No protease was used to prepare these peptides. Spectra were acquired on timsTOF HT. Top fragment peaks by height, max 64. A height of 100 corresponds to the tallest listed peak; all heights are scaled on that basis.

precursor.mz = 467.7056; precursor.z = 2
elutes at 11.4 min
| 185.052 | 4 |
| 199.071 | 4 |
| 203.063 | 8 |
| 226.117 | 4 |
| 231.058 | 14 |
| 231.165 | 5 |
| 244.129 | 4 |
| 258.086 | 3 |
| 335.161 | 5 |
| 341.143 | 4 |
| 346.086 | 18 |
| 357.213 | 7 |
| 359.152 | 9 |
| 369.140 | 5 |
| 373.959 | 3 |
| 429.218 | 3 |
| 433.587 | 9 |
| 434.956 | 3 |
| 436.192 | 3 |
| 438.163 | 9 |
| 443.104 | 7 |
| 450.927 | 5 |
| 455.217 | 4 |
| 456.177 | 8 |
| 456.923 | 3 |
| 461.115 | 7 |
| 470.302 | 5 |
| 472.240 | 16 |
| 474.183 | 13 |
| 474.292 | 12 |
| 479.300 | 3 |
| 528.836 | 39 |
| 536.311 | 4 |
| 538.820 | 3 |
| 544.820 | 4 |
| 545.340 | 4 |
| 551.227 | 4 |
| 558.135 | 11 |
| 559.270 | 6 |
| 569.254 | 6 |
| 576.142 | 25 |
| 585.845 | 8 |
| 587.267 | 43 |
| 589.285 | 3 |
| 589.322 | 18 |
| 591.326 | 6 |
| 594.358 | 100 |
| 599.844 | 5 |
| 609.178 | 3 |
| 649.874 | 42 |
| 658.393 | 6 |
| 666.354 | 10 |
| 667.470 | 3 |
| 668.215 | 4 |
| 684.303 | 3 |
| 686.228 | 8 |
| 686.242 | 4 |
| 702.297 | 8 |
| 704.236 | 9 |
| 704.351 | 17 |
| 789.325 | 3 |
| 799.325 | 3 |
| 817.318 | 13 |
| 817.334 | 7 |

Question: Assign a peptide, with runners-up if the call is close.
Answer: {"DDDDDKIV": 0.99}

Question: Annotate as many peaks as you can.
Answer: y4 474.29, y5 589.32, y6 704.35, b2 231.06, b3 346.09, b4 461.12, b5 576.14, b6 704.24, b7 817.32, b4-H2O 443.10, b5-H2O 558.14, b6-H2O 686.23, a2 203.06, a7 789.33, DKI internal 357.21, DDKI internal 472.24, DDDK internal 474.18

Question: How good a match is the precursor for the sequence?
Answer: Since the calculated m/z is 467.7036, the error works out to +4.2 ppm.

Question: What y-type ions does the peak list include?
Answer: y4, y5 and y6.